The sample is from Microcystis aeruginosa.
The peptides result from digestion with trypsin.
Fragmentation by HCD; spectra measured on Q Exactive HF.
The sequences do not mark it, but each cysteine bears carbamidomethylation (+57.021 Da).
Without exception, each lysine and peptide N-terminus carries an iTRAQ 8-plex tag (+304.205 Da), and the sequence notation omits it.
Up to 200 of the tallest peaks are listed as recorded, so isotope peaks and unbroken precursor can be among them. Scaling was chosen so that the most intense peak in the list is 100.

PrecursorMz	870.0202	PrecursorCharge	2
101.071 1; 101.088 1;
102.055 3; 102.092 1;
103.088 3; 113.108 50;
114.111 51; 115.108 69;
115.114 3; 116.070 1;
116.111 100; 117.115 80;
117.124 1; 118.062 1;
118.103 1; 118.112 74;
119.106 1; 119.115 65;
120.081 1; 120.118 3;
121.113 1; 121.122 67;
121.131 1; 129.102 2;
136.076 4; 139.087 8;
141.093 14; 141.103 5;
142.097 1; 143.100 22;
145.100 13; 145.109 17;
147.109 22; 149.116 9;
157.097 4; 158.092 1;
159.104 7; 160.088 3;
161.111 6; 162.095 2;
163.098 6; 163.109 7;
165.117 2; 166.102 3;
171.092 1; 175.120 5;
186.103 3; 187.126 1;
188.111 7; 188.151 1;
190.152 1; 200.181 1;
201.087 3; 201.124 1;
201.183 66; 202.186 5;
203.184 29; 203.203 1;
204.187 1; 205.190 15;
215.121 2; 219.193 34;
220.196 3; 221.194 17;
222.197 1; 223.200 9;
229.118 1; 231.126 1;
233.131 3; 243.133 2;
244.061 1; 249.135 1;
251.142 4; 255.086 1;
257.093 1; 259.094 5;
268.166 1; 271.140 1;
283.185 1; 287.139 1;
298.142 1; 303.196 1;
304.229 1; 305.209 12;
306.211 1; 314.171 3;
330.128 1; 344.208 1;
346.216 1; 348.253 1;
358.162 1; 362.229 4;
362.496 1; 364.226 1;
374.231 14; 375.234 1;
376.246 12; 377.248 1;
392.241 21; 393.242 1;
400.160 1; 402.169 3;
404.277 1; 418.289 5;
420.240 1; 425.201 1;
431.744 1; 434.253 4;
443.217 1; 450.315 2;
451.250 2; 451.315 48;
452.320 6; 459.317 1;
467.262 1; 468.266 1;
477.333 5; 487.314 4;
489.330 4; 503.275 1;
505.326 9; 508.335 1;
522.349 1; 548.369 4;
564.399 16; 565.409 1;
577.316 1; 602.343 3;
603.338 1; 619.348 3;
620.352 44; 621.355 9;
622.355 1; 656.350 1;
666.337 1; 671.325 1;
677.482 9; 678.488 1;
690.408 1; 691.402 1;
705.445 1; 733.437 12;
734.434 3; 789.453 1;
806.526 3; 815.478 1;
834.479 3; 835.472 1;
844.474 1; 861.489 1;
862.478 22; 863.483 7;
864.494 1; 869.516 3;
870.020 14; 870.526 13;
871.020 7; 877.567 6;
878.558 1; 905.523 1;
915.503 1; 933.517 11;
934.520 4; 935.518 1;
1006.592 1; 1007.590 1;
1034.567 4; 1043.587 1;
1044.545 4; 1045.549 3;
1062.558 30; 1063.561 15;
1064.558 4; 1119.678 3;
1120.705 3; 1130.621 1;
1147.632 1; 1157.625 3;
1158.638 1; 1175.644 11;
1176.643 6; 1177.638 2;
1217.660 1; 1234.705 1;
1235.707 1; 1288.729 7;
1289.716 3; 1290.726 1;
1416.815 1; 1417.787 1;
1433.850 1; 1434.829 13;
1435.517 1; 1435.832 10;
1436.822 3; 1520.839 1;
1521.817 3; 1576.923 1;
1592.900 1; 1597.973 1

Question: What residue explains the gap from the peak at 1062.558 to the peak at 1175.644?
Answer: The distance between the peaks is 113.086, which fits the residue mass of leucine or isoleucine (L/I), 113.084.

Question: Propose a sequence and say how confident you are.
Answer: SLDLEAEIIK [99%]

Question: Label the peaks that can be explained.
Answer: reporter = 116.111; reporter = 117.115; reporter = 118.112; reporter = 115.108; reporter = 121.122; reporter = 119.115; reporter = 114.111; reporter = 113.108; y1 = 451.315; b3 = 620.352; b7 = 1062.558; b5 = 862.478; b1 = 392.241; y2 = 564.399; b7 13C = 1063.561; precursor 2+ = 870.020; precursor 2+ 13C = 870.526; b4 = 733.437; intact tag = 305.209; b6 = 933.517; b8 = 1175.644; b3 13C = 621.355; y3 = 677.482; b2 = 505.326; b5 13C = 863.483; precursor 2+ 13C2 = 871.020; b9 = 1288.729; y1 13C = 452.320; b8 13C = 1176.643; y5 = 877.567; a2 = 477.333; a7 = 1034.567; b7 13C2 = 1064.558; b2-H2O = 487.314; b6 13C = 934.520; b7-H2O = 1044.545; b7-H2O 13C = 1045.549; immonium E = 102.055; int. LEA = 314.171; reporter = 115.114; a5 = 834.479; y4 = 806.526; b4 13C = 734.434; y7 = 1119.678; b8-H2O = 1157.625; reporter = 120.118; b3-H2O = 602.343; b8 13C2 = 1177.638; y6 = 1006.592; a4 = 705.445; b3 13C2 = 622.355; y8 = 1234.705; y3 13C = 678.488; reporter = 119.106; b6 13C2 = 935.518; b5-H2O = 844.474; b1 13C = 393.242; reporter = 121.113; reporter = 118.103; b5 13C2 = 864.494; y6 13C = 1007.590; b6-H2O = 915.503; y8 13C = 1235.707; int. EAE = 330.128; b8-H2O 13C = 1158.638; a6 = 905.523; intact tag 13C = 306.211

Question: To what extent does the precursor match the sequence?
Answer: The error is -4.6 ppm, given a calculated m/z of 870.0242.

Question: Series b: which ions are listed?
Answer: b1, b2, b3, b4, b5, b6, b7, b8 and b9.